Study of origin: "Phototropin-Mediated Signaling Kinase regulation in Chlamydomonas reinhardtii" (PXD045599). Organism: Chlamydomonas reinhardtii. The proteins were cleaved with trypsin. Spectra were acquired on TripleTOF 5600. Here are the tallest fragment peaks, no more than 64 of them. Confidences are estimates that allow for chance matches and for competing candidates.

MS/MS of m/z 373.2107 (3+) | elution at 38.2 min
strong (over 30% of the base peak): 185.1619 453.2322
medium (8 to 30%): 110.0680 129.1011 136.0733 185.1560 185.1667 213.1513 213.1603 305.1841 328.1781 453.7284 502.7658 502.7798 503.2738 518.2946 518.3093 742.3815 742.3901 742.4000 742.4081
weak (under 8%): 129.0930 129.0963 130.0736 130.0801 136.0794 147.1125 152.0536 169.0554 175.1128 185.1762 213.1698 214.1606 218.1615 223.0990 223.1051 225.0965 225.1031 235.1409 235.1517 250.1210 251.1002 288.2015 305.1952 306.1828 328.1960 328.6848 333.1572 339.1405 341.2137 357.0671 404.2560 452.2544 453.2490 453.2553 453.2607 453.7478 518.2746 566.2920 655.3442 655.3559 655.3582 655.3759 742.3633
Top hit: LVYSHNVSAK (99%)
Calculated mass: 1116.5928 Da | Mass error: +15.6 ppm | Explained intensity: 42% | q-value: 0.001 | Neutral mass: 1116.610 Da | Order not fixed by the main ion series: S8-A9
Explained peaks: y(1) at 147.1125; y(3) at 305.1841; y(4) at 404.2560; y(5) at 518.2946; y(6) at 655.3559; y(6)(2+) at 328.1781; y(7) at 742.3815; y(8)(2+) at 453.2322; y(9)(2+) at 502.7658; b(2) at 213.1603; y(1)-H2O at 129.1011; a(2) at 185.1667; internal SHN at 339.1405; imm(Y) at 136.0733